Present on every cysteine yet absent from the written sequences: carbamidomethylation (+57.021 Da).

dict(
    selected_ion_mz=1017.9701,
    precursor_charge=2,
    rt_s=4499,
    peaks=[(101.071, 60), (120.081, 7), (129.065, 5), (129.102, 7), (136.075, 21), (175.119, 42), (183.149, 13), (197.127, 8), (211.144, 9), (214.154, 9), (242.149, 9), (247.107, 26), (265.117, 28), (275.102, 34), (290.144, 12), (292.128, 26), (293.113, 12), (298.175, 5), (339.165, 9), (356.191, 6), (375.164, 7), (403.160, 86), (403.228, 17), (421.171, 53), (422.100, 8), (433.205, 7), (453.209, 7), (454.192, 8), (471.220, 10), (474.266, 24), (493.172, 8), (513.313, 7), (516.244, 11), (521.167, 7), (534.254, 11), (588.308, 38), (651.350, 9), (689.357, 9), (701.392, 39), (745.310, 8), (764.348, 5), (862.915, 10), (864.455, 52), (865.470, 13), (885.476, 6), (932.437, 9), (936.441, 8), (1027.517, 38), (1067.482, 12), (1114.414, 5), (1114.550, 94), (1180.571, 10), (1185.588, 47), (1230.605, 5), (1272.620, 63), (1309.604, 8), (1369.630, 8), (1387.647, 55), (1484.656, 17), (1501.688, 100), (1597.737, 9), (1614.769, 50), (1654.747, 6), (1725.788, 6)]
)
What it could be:
1. EYQLNDSASYYLNALDR: firm, 99%
Bonds covered: 15 of 16
From protein: Guanine nucleotide-binding protein G(I) subunit alpha (LOC116305144, A0A6P8IXW1)
Observed mass: 2033.926 Da
Stretches of unproven order: E1-Y2
Fragment matches:
1501.688 → y13
1114.550 → y9
403.160 → b3-H2O
1272.620 → y11
101.071 → imm Q
1387.647 → y12
421.171 → b3
864.455 → y7
1614.769 → y14
1185.588 → y10
175.119 → y1
701.392 → y6
1027.517 → y8
588.308 → y5
275.102 → b2-H2O
265.117 → a2
292.128 → int YQ
474.266 → y4
136.075 → imm Y
1484.656 → y13-NH3
403.228 → y3
290.144 → y2
293.113 → b2
534.254 → b4
516.244 → b4-H2O
862.915 → y15-H2O^2
471.220 → int QLND
214.154 → int QL-CO
1597.737 → y14-NH3
242.149 → int QL
745.310 → b6-H2O
1369.630 → y12-H2O
356.191 → int QLN
1725.788 → y15-NH3

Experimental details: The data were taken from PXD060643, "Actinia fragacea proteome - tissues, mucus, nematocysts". The sample comes from Actinia fragacea. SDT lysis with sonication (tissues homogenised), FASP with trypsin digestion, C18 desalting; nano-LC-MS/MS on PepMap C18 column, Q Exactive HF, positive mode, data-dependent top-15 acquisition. Experimental condition: material: nematocysts; extract: SDT buffer protein extract, trypsin digest. Protein digestion was performed with trypsin. Spectra were acquired on Q Exactive HF.